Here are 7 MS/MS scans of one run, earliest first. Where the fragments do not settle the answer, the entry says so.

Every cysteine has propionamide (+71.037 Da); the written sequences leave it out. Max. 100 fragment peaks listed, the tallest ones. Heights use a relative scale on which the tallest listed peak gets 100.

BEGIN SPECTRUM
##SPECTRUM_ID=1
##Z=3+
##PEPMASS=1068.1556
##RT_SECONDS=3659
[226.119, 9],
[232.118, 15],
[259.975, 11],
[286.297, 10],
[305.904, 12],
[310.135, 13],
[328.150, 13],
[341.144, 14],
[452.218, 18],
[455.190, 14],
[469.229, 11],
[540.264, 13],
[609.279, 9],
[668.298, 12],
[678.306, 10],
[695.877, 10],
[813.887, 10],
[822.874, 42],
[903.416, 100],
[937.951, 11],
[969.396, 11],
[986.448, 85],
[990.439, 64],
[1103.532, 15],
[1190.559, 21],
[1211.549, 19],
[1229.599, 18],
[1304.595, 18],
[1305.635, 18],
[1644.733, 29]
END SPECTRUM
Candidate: VECSPIEEASLPTEPQDNSLSPGASEASER isolated at M+2
Conf.: probable
Alternatives: -
Formula: C131H210N36O55S
Protein: Lipopolysaccharide-responsive and beige-like anchor protein (LRBA, A0A3Q1MGD3)
Stretches of unproven order: V1-L11, P12-E14, P15-D17, P22-A24, S25-R30
Labelled peaks:
PQ internal: 226.119
PTE internal: 328.150
PQD internal: 341.144
y9(2+): 452.218
PQDN internal: 455.190
PIEE internal: 469.229
PIEEA internal: 540.264
y6: 678.306
y16(2+): 822.874
y9: 903.416
y19(2+): 986.448
y10: 990.439
y11: 1103.532
y12: 1190.559
b11-H2O: 1211.549
y13: 1304.595
y16: 1644.733

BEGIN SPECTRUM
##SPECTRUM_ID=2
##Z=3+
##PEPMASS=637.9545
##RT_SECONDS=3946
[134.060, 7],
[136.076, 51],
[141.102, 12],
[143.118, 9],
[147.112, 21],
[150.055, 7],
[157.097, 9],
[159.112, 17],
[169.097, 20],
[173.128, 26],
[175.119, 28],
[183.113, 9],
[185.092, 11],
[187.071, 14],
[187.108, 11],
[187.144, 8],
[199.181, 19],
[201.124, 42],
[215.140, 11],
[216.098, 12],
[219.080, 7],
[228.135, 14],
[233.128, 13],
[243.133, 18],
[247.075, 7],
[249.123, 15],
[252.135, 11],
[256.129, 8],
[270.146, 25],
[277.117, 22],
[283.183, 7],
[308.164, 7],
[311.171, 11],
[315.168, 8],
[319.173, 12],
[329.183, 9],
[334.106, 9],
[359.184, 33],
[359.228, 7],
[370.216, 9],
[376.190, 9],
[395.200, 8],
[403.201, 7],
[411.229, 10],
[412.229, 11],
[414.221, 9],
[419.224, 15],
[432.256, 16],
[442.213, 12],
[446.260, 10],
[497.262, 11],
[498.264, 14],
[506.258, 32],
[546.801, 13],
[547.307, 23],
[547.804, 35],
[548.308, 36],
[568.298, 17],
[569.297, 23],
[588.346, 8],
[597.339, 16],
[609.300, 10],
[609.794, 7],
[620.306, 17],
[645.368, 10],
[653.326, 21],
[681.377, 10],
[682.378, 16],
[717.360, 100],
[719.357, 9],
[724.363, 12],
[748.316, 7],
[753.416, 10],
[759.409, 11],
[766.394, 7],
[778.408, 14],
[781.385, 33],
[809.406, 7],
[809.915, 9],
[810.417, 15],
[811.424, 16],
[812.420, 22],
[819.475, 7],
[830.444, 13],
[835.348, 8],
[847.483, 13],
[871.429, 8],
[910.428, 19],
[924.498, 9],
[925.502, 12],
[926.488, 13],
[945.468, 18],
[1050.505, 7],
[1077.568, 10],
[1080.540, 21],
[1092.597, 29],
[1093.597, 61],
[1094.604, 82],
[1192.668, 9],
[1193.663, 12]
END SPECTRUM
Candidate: FEVGEGESMDLPCGLEK isolated at M+1
Conf.: confident
Alternatives: -
Formula: C81H127N19O30S2
Protein: Peptidyl-prolyl cis-trans isomerase FKBP4 (FKBP4, Q9TRY0)
Stretches of unproven order: F1-E2, G4-E7, G14-E16
Labelled peaks:
y1: 147.112
a2: 249.123
b2: 277.117
y6(2+): 359.184
b3: 376.190
y4: 446.260
y5: 620.306
y6: 717.360
b7: 748.316
y7: 830.444
b8: 835.348
y8: 945.468

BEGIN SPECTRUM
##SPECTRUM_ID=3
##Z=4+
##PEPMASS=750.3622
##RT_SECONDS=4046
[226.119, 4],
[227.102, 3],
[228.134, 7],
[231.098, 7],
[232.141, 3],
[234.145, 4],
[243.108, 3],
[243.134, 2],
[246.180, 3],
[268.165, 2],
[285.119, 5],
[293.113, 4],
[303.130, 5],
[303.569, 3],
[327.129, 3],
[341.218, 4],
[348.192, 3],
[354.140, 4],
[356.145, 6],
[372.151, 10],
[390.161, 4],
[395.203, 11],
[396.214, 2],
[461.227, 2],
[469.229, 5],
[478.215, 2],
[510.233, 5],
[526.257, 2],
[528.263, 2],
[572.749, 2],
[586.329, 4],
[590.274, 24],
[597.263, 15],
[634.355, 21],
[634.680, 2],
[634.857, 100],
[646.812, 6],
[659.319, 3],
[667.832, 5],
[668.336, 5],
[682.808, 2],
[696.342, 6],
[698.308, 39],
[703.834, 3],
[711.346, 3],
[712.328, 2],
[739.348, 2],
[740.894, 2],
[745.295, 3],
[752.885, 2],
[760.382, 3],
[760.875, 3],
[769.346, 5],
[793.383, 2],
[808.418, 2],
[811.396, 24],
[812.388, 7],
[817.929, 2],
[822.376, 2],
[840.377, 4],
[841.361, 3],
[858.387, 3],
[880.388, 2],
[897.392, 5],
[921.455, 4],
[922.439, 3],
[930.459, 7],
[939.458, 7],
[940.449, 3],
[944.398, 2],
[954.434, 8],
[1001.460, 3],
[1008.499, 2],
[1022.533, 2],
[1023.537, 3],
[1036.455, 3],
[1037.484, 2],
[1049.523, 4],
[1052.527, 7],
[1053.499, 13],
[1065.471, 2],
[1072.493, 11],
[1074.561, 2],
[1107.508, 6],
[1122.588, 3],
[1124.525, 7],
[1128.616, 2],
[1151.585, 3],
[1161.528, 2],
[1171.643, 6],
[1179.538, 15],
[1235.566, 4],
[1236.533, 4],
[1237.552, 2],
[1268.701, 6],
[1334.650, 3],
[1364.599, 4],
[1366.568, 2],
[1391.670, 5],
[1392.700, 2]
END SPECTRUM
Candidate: KPPTM[Oxidation]SIDDAYELLNLPQGQGPHDESK isolated at M+2
Conf.: probable
Alternatives: -
Formula: C129H202N34O46S
Protein: DnaJ heat shock protein family (Hsp40) member C13 (DNAJC13, A0AAA9SZH0)
Stretches of unproven order: K1-T4, M5-D9, P17-Q18, P22-H23, D24-E25, S26-K27
Labelled peaks:
y4-NH3(2+): 231.098
y2: 234.145
GQG internal: 243.108
LLN internal: 341.218
y4: 478.215
y11(2+): 590.274
y5-H2O: 597.263
y12(2+): 646.812
b12(2+): 682.808
y13(2+): 703.834
y6: 712.328
b13(2+): 739.348
y14(2+): 760.382
y7: 769.346
y15-NH3(2+): 808.418
y23(3+): 858.387
y8-NH3: 880.388
y8: 897.392
y9: 954.434
b9: 1001.460
b10-CH4SO: 1008.499
y10-NH3: 1065.471
b10: 1072.493
y11-H2O: 1161.528
y11: 1179.538
b11: 1235.566
b12: 1364.599

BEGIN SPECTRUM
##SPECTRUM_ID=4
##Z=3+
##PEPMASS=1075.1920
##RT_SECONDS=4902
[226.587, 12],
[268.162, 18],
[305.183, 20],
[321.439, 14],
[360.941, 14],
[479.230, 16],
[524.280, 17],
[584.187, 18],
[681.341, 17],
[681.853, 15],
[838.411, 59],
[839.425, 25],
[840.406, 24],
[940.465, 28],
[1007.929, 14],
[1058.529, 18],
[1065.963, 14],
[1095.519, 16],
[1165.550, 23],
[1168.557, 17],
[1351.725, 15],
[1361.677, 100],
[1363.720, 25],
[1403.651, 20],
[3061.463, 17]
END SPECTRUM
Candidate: QNGGEGGININM[Oxidation]SSLAGLMPVAQQPVYCASK isolated at M+2
Conf.: unlikely
Alternatives: QNGGEGGININMSSLAGLM[Oxidation]PVAQQPVYCASK isolated at M+2, unlikely; QN[Deamidated]GGEGGININM[Oxidation]SSLAGLMPVAQQPVYCASK isolated at M+1, unlikely
Labelled peaks, assuming the first:
y3: 305.183
y4: 479.230
PVAQQ internal: 524.280
y12(2+): 681.341
y7: 838.411
b10: 940.465
y10: 1165.550
y12: 1361.677

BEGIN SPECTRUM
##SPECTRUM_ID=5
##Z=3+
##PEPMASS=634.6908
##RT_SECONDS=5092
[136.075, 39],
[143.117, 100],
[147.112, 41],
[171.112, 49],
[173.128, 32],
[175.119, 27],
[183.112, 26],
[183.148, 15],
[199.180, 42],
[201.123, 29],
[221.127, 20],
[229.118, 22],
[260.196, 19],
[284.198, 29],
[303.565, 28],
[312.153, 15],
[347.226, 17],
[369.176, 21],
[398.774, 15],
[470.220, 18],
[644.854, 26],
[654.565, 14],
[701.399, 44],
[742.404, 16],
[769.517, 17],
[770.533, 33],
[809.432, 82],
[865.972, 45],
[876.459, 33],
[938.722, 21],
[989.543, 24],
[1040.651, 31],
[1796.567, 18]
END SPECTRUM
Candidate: GIISEIGNKIDTEIASLK isolated at M+1
Conf.: confident
Alternatives: -
Formula: C83H145N21O29
Protein: Coiled-coil domain containing 90B (CCDC90B, A0AAA9TGQ0)
Stretches of unproven order: G1-I2, S4-E5, G7-K9, D11-I14
Labelled peaks:
a2: 143.117
y1: 147.112
b2: 171.112
y4-NH3(2+): 201.123
ID internal: 229.118
y2: 260.196
b3: 284.198
y3: 347.226
y12(2+): 644.854
y13(2+): 701.399
b14(2+): 742.404
y15(2+): 809.432
y16(2+): 865.972
y8: 876.459
y9: 989.543

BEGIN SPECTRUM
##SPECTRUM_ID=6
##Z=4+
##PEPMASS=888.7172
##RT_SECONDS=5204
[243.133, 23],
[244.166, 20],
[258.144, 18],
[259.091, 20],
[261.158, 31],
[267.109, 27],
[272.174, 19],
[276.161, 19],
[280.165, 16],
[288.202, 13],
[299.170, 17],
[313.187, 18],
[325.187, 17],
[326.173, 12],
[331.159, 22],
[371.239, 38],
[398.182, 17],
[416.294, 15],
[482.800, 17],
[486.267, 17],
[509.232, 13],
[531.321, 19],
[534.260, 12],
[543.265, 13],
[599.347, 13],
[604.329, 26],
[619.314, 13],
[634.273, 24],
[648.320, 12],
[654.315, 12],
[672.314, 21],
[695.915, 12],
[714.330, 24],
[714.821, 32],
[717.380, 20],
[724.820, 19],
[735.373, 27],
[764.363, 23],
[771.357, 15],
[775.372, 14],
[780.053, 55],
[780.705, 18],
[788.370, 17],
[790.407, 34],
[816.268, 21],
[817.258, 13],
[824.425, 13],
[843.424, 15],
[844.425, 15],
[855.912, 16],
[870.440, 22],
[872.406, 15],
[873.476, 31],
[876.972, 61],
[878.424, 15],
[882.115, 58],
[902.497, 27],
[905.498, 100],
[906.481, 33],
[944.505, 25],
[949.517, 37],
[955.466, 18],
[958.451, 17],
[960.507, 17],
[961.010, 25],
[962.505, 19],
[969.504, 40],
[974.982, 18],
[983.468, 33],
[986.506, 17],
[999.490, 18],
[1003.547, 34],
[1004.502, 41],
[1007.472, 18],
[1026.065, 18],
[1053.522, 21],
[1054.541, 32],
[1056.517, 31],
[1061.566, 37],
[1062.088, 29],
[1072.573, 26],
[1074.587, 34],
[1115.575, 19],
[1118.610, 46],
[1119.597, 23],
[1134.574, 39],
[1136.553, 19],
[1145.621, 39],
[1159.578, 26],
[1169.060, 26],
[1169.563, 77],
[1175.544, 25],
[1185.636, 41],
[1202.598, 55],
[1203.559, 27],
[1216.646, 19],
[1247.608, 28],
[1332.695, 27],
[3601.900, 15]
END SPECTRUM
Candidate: GSDVALEVMDN[Deamidated]ALLALQGPTAAQVLQAGVADDLRK isolated at M+1
Conf.: possible
Alternatives: GSDVALEVMDNALLALQGPTAAQVLQAGVADDLRK isolated at M+2, unlikely
Protein: Aminomethyltransferase, mitochondrial (AMT, P25285)
Labelled peaks, assuming the first:
LQG internal: 299.170
ALQ internal: 313.187
y3: 416.294
y4: 531.321
b6: 543.265
b7-H2O: 654.315
b7: 672.314
y6: 717.380
y8: 873.476
y17(2+): 876.972
y18(2+): 905.498
y9: 944.505
y28(3+): 960.507
y19-NH3(2+): 961.010
y19(2+): 969.504
y29(3+): 1003.547
y20(2+): 1026.065
y10-H2O: 1054.541
y21(2+): 1061.566
y10: 1072.573
y11: 1185.636

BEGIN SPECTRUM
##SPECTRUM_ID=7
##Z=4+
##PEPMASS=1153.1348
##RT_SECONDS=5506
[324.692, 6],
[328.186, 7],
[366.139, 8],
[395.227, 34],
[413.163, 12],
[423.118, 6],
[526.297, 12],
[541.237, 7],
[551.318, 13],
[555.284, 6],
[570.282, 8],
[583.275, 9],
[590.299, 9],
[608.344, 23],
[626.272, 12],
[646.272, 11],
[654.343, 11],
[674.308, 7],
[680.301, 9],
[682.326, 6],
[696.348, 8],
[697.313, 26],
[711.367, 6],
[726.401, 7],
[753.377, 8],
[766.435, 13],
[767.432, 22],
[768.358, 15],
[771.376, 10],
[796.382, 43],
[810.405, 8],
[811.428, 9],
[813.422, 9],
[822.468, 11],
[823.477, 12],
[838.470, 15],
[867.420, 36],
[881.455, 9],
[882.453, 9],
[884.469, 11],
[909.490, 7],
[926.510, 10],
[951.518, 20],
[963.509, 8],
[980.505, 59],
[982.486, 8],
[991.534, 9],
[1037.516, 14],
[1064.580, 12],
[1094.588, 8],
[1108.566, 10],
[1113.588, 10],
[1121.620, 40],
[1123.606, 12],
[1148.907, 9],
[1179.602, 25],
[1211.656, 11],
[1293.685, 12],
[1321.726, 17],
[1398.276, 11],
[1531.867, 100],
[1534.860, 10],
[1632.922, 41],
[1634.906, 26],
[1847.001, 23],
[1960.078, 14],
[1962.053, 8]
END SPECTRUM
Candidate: no reliable match

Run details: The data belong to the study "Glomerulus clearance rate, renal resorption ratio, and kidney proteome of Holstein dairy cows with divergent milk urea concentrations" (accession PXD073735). In terms of species, the sample is from Bos taurus. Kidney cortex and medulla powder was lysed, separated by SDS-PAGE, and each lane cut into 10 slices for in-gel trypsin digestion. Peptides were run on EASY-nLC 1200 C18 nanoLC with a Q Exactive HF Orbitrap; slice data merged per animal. Conditions of this sample: strain: German Holstein; material: kidney cortex and medulla; medium: total mixed ration, 15% crude protein. Digestion was done with trypsin. For these measurements the instrument was Q Exactive HF.